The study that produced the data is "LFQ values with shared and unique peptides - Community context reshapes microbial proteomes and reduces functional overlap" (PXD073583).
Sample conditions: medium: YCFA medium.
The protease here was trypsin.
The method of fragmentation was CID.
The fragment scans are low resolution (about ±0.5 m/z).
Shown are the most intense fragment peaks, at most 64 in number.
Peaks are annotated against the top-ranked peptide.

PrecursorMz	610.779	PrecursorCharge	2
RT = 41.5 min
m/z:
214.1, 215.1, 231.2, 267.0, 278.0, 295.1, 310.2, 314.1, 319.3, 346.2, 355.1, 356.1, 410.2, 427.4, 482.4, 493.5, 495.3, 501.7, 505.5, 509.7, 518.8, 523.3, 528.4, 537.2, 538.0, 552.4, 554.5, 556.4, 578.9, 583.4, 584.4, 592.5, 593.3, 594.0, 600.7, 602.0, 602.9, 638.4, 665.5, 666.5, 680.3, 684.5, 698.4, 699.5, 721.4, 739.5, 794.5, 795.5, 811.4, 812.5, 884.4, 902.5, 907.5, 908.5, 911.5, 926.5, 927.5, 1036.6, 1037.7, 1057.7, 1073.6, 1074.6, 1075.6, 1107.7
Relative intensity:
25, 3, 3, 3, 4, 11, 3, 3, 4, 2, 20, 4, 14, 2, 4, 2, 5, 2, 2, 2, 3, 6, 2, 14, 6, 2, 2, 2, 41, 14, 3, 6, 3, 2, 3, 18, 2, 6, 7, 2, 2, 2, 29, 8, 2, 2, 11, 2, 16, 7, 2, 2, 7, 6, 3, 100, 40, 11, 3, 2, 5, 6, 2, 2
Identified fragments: {"y3": 319.3, "y4": 482.4, "y5": 583.4, "y6": 698.4, "y7": 811.4, "y8": 926.5, "y9": 1073.6, "y9^2": 537.2, "b2": 295.1, "b3": 410.2, "b4": 523.3, "b5": 638.4, "b7": 902.5, "b9": 1074.6, "y6-H2O": 680.3, "y7-NH3": 794.5, "b6-H2O": 721.4, "b7-H2O": 884.4, "a4": 495.3, "prec-H2O^2": 602.0, "y5+i": 584.4, "y6+i": 699.5, "y7-NH3+i": 795.5, "y7+i": 812.5, "y8+i": 927.5, "b9+i": 1075.6}
Proposed sequence: FM[+15.9949]DLDTYTAK (confident, 99%)
Modifications: oxidation on M2 | Molecular formula: C54H81N11O19S | Explained intensity: 63% | Cleavages seen: 8 of 9 | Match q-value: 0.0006 | Organism: Butyrivibrio fibrisolvens | Observed mass: 1219.543 Da | Order taken from the database: T8-A9